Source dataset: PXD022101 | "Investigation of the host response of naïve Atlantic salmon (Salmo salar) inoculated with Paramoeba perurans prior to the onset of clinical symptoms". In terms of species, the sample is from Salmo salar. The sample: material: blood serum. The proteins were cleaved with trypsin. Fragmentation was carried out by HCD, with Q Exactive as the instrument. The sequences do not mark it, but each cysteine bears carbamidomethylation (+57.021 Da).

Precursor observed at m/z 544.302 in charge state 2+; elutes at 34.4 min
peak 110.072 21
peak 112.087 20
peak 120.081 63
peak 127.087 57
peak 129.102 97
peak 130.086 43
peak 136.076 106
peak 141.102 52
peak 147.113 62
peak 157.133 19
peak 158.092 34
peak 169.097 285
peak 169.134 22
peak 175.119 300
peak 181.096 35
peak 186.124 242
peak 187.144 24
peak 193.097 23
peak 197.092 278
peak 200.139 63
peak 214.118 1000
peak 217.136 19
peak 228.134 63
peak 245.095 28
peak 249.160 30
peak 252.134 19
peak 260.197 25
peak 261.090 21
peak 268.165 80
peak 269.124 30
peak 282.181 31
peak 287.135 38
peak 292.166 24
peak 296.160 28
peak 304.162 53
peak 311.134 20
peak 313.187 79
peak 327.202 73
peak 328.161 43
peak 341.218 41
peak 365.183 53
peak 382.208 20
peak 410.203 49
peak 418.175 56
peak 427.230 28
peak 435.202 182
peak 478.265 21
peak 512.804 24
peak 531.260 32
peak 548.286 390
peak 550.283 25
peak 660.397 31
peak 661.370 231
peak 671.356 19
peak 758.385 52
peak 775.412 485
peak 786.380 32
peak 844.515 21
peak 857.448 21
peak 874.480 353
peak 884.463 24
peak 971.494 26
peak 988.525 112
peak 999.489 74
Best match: VNVNILMER
Probability: 99%
Close rivals: none found
PTMs: none
Molecular formula: C46H82N14O14S
Calculated mass: 1086.5856 Da
Matched intensity: 74%
Cleavages seen: 8 of 8
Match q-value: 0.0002
Residues the ladder does not order: none
Ions assigned: immonium R-17 112.09; y1-17 158.09; y1 175.12; a2 186.12; b2-17 197.09; int(NI-28) 200.14; b2 214.12; int(NI) 228.13; int(ME) 261.09; y2-17 287.14; b3-17 296.16; y2 304.16; b3 313.19; int(VNI) 327.20; int(NVN) 328.16; int(NIL) 341.22; b4-17 410.20; y3-17 418.18; b4 427.23; y3 435.20; y4-17 531.26; y4 548.29; y5 661.37; y6-17 758.39; y6 775.41; y7-17 857.45; y7 874.48; y8-17 971.49; y8 988.53